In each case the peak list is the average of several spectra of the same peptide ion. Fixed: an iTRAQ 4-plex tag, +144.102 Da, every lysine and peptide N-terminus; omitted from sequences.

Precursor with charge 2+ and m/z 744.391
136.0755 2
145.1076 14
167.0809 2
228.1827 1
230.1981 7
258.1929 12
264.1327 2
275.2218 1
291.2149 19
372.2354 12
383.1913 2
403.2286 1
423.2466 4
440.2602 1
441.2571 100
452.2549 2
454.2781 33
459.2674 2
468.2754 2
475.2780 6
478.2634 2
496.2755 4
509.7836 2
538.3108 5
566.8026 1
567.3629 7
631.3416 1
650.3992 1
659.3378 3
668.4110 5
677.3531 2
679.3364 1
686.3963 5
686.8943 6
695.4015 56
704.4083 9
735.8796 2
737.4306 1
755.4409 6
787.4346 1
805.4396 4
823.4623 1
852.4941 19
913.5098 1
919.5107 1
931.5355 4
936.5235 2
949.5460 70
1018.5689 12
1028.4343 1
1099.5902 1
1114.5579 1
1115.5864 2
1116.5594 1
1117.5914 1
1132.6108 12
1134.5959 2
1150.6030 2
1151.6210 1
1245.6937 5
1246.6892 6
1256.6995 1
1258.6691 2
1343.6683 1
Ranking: {"LNS(ph)PPSTIYK": "confident"}
Modifications: phosphorylation on S3; Formula: C59[13C]6H107N14[15N]2O21P; Monoisotopic mass: 1486.7676 Da; Share of listed intensity explained: 83%; Species: Mus musculus; Residues the ladder does not order: none
Fragment ions: 441.2571: b3-H3PO4; 949.5460: y7; 695.4015: p-H3PO4^2; 454.2781: y2; 291.2149: y1; 852.4941: y6; 145.1076: intact tag; 258.1929: b1; 372.2354: b2; 1132.6108: y9-H3PO4; 1018.5689: y8-H3PO4; 230.1981: a1; 567.3629: y3; 475.2780: y7^2; 755.4409: y5; 668.4110: y4; 538.3108: b4-H3PO4; 496.2755: PPSTI internal; 931.5355: y7-H2O; 659.3378: PPSTIY internal; 936.5235: b8-H3PO4; 735.8796: p-NH3^2; 509.7836: y8-H3PO4^2; 383.1913: PPST internal; 136.0755: imm Y; 1099.5902: b9-H3PO4; 737.4306: y5-H2O; 650.3992: y4-H2O

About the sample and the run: The sample is from Mus musculus. Fragmented by HCD.